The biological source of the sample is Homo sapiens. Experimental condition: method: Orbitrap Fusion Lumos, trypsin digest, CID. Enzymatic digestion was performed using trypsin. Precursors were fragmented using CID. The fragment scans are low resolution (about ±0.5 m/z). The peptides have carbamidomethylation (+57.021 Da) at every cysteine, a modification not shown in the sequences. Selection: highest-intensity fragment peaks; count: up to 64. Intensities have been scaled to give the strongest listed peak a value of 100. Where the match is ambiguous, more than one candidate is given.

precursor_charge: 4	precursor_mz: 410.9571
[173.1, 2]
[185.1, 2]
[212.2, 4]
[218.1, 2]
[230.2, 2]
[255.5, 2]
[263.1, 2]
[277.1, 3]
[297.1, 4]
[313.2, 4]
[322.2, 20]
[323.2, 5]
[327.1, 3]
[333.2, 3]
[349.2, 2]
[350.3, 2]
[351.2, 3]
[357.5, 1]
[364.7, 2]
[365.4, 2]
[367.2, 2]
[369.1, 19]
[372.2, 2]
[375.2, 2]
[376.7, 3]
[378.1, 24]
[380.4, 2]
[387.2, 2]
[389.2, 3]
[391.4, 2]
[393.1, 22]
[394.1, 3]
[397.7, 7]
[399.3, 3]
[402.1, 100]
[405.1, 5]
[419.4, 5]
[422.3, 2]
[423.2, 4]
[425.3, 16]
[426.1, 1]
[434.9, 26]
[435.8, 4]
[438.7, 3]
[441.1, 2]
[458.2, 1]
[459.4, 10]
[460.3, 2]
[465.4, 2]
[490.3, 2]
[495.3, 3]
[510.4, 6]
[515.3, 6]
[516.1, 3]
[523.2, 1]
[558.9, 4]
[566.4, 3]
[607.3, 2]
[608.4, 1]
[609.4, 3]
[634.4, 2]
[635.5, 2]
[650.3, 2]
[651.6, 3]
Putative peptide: TKPREEQFN[+0.9840]STFR
Certainty: fairly confident, 85%
Other candidates: TKPREEQ[+0.9840]FNSTFR - doubtful, 10%
Positional isomers that this scan does not fully resolve.
Precursor mass error: +2.3 ppm
Share of listed intensity explained: 8%
Cleavages seen: 3 of 12
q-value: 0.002
Protein: Immunoglobulin heavy constant gamma 2 (IGHG2, P01859)
Species: Homo sapiens
Measured neutral mass: 1639.799 Da
Peaks accounted for (top candidate):
322.2: y2+
423.2: y3+
510.4: y4+